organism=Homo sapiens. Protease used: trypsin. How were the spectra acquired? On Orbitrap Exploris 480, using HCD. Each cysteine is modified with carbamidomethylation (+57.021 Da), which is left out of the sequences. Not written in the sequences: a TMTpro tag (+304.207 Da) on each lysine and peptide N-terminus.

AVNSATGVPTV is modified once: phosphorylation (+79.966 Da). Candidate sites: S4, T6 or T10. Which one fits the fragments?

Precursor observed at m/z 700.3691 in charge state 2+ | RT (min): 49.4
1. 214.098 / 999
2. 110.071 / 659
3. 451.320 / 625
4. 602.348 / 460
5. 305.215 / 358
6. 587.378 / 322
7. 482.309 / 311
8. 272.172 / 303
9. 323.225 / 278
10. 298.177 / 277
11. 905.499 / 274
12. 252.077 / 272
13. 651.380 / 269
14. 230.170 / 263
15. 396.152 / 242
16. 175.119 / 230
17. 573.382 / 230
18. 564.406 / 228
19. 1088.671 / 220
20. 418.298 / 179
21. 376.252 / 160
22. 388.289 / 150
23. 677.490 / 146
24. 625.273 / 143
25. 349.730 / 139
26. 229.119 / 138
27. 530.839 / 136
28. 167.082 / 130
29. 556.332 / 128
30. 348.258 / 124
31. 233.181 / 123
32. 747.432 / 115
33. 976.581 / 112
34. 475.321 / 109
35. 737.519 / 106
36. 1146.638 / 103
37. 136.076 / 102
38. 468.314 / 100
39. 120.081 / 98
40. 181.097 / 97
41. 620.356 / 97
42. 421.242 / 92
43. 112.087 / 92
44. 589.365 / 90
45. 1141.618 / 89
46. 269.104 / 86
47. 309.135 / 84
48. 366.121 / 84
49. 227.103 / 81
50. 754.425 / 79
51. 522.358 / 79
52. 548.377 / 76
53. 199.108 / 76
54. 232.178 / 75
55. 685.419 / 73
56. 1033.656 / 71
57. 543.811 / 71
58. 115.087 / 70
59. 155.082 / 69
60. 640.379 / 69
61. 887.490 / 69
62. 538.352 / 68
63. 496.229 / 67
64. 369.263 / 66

It is T10, and not T6, that fits y3 at 396.152 and b7 at 905.499. When tested against y3 at 396.152, b5 at 747.432 and b7 at 905.499, the placement at T10 holds and the placement at S4 does not. Localized to T10: AVNSATGVPT[Phospho]V.

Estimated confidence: 90%
Annotation: 305.22 whole tag, 298.18 y3-H3PO4, 905.50 b7, 651.38 p-H3PO4²⁺, 396.15 y3, 376.25 b1, 348.26 a1, 747.43 b5, 475.32 b2, 589.37 b3, 887.49 b7-H2O